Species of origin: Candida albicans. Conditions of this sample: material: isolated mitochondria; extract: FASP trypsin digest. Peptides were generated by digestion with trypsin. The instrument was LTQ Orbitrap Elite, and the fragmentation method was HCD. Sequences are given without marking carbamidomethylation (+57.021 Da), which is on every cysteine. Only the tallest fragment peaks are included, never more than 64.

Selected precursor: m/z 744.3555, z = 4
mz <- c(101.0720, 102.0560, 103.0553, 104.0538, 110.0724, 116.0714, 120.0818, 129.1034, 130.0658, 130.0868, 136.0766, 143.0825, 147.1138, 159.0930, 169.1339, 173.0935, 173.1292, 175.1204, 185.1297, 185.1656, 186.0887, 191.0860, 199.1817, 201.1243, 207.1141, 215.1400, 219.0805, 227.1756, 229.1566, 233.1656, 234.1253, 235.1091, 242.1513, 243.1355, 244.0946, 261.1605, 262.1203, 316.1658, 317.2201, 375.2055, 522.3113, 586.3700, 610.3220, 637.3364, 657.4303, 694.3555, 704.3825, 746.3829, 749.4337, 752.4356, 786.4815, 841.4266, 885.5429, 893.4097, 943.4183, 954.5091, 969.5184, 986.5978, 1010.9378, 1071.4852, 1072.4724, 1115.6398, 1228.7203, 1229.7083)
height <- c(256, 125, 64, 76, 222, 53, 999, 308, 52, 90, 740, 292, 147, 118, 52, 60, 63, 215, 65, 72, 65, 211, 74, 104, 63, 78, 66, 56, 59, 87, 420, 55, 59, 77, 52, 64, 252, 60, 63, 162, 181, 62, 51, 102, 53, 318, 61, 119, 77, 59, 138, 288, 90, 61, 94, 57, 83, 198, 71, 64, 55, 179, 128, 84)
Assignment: SMQTSNVHEYLHESFTELFGDSIFR
Estimated confidence: 0.90
Mods: none | Molecular formula: C132H192N34O43S | Calculated mass: 2973.3603 Da | Matched intensity: 44% | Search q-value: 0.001 | Source protein: ATP-dependent (S)-NAD(P)H-hydrate dehydratase (CAALFM_C602030CA, Q59M69) | Organism: Candida albicans | Residues the ladder does not order: S1-M2, Q3-E17, S22-F24
Marked peaks: 175.1204 is y1; 522.3113 is y4; 637.3364 is y5; 694.3555 is y6; 841.4266 is y7; 954.5091 is y8; 219.0805 is b2; 1010.9378 is b17++; 191.0860 is a2; 101.0720 is Imm-Q; 102.0560 is Imm-E; 104.0538 is Imm-M; 110.0724 is Imm-H; 120.0818 is Imm-F; 136.0766 is Imm-Y